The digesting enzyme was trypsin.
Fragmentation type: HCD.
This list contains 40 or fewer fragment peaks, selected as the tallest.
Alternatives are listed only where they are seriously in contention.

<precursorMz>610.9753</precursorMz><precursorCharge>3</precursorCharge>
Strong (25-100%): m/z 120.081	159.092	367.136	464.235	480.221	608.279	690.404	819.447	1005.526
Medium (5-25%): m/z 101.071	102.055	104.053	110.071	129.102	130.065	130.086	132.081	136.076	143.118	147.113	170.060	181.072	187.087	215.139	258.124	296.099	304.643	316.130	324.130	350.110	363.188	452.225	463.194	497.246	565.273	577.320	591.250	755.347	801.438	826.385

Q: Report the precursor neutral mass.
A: Applying (m/z − 1.00728) × 3 yields 1829.904 Da.

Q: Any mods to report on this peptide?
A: Modified: yes (carbamylation on the N-terminus).

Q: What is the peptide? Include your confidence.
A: [Carbamyl]-HDAIQFAWELLTSEK (good, 90%)

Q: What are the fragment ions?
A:
  120.081 F immonium
  159.092 W immonium
  367.136 b3
  608.279 b5
  480.221 b4
  464.235 y4
  690.404 y6
  1005.526 y8
  819.447 y7
  110.071 H immonium
  101.071 Q immonium
  577.320 y5
  755.347 b6
  147.113 y1
  363.188 y3
  129.102 y1-H2O
  826.385 b7
  102.055 E immonium
  296.099 b2
  316.130 int WE
  304.643 b5++
  130.086 y1-NH3
  801.438 y7-H2O
  591.250 b5-NH3
  258.124 int AW
  215.139 int LT
  181.072 b1
  452.225 a4

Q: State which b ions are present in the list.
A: b1, b2, b3, b4, b5, b6 and b7.

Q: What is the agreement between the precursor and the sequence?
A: The deviation from the calculated m/z of 610.9722 is +5.1 ppm.

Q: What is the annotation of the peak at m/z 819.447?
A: mz=819.447; ion=y7; description=the last 7 residues (ELLTSEK), charge 1+

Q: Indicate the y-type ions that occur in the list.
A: y1, y3, y4, y5, y6, y7 and y8.